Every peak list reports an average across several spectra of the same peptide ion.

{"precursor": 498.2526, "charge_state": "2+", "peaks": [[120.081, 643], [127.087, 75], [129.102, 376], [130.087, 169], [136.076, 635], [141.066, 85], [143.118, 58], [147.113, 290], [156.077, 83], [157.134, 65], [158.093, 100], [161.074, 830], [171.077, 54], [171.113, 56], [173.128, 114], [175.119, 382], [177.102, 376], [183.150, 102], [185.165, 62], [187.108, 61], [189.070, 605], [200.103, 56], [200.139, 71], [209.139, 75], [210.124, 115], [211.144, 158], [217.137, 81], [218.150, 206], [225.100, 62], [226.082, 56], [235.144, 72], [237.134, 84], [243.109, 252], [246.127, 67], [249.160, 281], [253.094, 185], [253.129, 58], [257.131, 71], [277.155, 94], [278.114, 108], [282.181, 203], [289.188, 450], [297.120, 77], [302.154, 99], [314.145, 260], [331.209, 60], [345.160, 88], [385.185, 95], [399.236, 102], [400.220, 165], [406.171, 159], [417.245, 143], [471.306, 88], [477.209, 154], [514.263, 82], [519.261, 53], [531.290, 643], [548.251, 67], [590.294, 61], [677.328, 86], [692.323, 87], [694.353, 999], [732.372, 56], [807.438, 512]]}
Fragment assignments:
- y(1), 147.113
- y(2), 218.150
- y(3), 289.188
- y(4), 417.245
- y(5), 531.290
- y(6), 694.353
- y(7), 807.438
- b(2), 189.070
- b(3), 302.154
- y(1)-18, 129.102
- y(1)-17, 130.087
- y(2)-18, 200.139
- y(4)-18, 399.236
- y(4)-17, 400.220
- y(5)-17, 514.263
- y(6)-17, 677.328
- a(2), 161.074
- internal-QA, 200.103
- internal-NQ, 243.109
- internal-LY-28, 249.160
- internal-LY, 277.155
- internal-YN, 278.114
- internal-NQA, 314.145
- internal-NQAA, 385.185
- internal-YNQ, 406.171
- internal-YNQA, 477.209
- internal-LYNQ, 519.261
- imm(Y), 136.076
Proposed sequence: GMLYNQAAK (almost certain, 99%)
PTMs: none | Elemental formula: C43H70N12O13S | Calculated mass: 994.4906 Da | Explained intensity: 66% | Protein: 5-oxoprolinase subunit A (pxpA, P75746) | Residues: 107-115 | Protein's organism: Escherichia coli | Residues whose order the peaks leave open: G1-M2

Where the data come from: The sample is from Escherichia coli. Precursor fragmentation: HCD.